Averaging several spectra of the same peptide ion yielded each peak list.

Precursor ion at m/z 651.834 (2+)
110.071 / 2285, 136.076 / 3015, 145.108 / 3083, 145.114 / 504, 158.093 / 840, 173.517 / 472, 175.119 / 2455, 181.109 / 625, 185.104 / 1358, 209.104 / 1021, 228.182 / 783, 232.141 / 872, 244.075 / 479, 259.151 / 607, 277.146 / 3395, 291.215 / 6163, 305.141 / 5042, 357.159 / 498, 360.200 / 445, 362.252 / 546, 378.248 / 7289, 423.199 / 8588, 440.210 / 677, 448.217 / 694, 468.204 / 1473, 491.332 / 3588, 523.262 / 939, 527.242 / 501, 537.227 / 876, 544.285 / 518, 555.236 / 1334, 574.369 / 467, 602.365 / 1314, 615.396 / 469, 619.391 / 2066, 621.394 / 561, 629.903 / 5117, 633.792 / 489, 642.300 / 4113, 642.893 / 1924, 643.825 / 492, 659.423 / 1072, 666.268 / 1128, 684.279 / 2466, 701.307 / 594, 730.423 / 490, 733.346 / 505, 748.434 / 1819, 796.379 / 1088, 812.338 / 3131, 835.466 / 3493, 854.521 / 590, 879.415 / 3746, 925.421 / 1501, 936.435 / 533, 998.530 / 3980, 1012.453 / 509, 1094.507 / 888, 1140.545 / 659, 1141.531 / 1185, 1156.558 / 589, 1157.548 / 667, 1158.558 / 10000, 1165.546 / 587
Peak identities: 291.215 y1 +K[+144.1021], 378.248 y2 +S, 491.332 y3 +L, 619.391 y4 +Q, 748.434 y5 +E, 835.466 y6 +S, 998.530 y7 +Y, 305.141 b1 +[+144.1021]-C[+57.0215], 468.204 b2 +Y, 555.236 b3 +S, 684.279 b4 +E, 812.338 b5 +Q, 925.421 b6 +L, 1012.453 b7 +S, 602.365 y4-17, 730.423 y5-18, 537.227 b3-18, 666.268 b4-18, 277.146 a1, 440.210 a2, 527.242 a3, 136.076 imm(Y), 145.108 intact tag
Call: [+144.1021]-C[+57.0215]YSEQLSK[+144.1021], probability 0.99
Modified residues: an iTRAQ 4-plex tag on the N-terminus, carbamidomethylation on C1 and an iTRAQ 4-plex tag on K8 | Share of listed intensity explained: 49%

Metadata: The sample material stems from Plasmodium falciparum. Method used for fragmentation: HCD.